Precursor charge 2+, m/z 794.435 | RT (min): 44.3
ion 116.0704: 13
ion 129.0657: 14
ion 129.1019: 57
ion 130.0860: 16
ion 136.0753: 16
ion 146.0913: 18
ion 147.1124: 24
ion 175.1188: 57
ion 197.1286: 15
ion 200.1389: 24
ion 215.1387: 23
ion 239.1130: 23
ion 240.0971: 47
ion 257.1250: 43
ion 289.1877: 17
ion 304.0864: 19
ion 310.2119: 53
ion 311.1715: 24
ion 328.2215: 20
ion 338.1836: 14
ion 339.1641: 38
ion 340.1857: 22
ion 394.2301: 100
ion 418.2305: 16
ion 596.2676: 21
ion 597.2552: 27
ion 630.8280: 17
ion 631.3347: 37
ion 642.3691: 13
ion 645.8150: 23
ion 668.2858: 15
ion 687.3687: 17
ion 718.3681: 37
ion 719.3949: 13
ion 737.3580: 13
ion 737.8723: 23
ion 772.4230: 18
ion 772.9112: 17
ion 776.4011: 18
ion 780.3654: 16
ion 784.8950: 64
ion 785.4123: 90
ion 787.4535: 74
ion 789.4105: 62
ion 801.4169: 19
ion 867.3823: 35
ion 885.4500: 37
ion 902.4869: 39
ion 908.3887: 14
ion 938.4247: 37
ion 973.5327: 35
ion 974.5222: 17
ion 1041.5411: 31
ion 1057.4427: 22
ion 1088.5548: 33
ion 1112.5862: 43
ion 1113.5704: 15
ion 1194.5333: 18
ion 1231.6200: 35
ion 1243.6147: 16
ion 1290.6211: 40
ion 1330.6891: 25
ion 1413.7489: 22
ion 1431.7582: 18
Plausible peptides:
1. LTLMAGVDQSQLRR, probable
Elemental formula: C66H118N22O21S | Share of listed intensity explained: 26% | Bonds covered: 5 of 13 | Order not fixed by the main ion series: L1-T2, M4-V7, Q9-R13
Fragment assignments: y1 175.1188, b2-18 197.1286, b2 215.1387, b3-18 310.2119, b3 328.2215, y11^2 630.8280, y5-17 642.3691, y12^2 687.3687, y6 787.4535, b8 801.4169, y7-17 885.4500, y7 902.4869, y9-17 1041.5411, y10-17 1112.5862, y11-17 1243.6147, b13 1413.7489

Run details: organism=Maribacter sp. MAR_2009_72. The sample: strain: MAR_2009_72 (DSM 29384); material: cells; medium: HaHa_100V with 0.3 g/L casamino acids; treatment: galactose; dose: 2 g/L; time: harvest at OD600 0.25. Cleavage enzyme: trypsin. Fragmentation was carried out by HCD, with Q Exactive HF as the instrument.